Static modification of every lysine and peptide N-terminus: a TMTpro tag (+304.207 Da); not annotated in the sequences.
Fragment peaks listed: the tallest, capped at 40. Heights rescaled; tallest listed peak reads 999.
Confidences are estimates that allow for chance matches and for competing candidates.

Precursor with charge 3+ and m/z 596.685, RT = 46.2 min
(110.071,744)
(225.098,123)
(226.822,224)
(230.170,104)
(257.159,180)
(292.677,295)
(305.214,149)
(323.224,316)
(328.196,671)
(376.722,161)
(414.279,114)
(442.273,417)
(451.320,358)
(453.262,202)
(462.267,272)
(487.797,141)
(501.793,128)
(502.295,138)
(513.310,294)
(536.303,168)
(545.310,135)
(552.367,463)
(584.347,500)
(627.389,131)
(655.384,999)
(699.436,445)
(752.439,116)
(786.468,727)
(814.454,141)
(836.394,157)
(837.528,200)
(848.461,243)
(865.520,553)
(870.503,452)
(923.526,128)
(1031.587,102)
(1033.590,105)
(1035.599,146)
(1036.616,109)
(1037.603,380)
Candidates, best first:
  HAAAPLHSFTK, very high
Modifications: only the fixed ones; Elemental formula: C70[13C]14H132N18[15N]4O20; Cleavages seen: 10 of 10; From protein: Thiol:disulfide interchange protein dsbA (dsbA, Q6MLA8); Organism: Bdellovibrio bacteriovorus; Order not fixed by the main ion series: none
Explained peaks:
(110.071,744) [immonium H]
(225.098,123) [HS internal]
(226.822,224) [?]
(230.170,104) [?]
(257.159,180) [b2++]
(292.677,295) [b3++]
(305.214,149) [whole tag]
(323.224,316) [?]
(328.196,671) [b4++]
(376.722,161) [b5++]
(414.279,114) [a1+]
(442.273,417) [b1+]
(451.320,358) [y1+]
(453.262,202) [y5-H2O++]
(462.267,272) [y5++]
(487.797,141) [?]
(501.793,128) [b7++]
(502.295,138) [b7++ iso1]
(513.310,294) [b2+]
(536.303,168) [b8-H2O++]
(545.310,135) [b8++]
(552.367,463) [y2+]
(584.347,500) [b3+]
(627.389,131) [a4+]
(655.384,999) [b4+]
(699.436,445) [y3+]
(752.439,116) [b5+]
(786.468,727) [y4+]
(814.454,141) [?]
(836.394,157) [?]
(837.528,200) [a6+]
(848.461,243) [?]
(865.520,553) [b6+]
(870.503,452) [?]
(923.526,128) [y5+]
(1031.587,102) [?]
(1033.590,105) [?]
(1035.599,146) [?]
(1036.616,109) [y6+]
(1037.603,380) [?]

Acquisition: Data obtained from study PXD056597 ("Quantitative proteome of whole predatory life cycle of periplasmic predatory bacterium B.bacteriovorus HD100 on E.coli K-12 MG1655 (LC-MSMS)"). This sample is of Bdellovibrio bacteriovorus HD100 origin. The digesting enzyme was trypsin. These spectra were measured on Orbitrap Fusion Lumos.